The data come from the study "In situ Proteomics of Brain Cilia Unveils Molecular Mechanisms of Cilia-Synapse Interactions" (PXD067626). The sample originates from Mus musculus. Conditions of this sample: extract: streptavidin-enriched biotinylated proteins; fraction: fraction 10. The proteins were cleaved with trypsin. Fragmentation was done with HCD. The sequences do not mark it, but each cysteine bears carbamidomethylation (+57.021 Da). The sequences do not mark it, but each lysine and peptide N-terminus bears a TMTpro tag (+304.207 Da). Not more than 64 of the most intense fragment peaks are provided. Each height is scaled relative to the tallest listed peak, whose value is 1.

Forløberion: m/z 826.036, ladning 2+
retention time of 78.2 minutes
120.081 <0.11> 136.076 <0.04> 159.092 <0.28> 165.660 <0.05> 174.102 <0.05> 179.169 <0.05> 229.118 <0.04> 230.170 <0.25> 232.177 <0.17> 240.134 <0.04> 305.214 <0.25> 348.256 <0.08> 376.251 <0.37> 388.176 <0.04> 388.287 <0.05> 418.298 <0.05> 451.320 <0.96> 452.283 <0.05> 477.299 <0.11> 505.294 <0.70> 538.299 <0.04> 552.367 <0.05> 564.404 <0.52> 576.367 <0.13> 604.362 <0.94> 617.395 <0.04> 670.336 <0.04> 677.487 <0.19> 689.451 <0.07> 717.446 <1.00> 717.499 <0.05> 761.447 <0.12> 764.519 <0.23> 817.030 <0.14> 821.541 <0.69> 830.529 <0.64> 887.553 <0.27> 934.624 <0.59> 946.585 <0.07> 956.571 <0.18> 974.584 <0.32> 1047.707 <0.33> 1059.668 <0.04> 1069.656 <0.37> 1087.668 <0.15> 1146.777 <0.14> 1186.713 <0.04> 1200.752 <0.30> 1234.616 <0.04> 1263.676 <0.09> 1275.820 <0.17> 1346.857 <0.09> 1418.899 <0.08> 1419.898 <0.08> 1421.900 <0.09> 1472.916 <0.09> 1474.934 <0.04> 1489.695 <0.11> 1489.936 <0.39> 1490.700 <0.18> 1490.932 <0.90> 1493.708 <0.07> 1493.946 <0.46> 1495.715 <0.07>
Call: AEVILGSIIK, 99%
Share of listed intensity explained: 70%
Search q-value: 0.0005
Species: Mus musculus
Observed mass: 1650.057 Da
Order not shown by the fragments: none
Peak annotations:
717.446  b4
451.320  y1
604.362  b3
505.294  b2
821.541  y5
830.529  b5
934.624  y6
564.404  y2
1069.656  b8-H2O
376.251  b1
1047.707  y7
974.584  b7
1200.752  b9
887.553  b6
305.214  tag ion
764.519  y4
677.487  y3
956.571  b7-H2O
1275.820  y9
1087.668  b8
817.030  parent-H2O++
1146.777  y8
576.367  a3
477.299  a2
348.256  a1
946.585  a7
689.451  a4
1059.668  a8
229.118  int. EV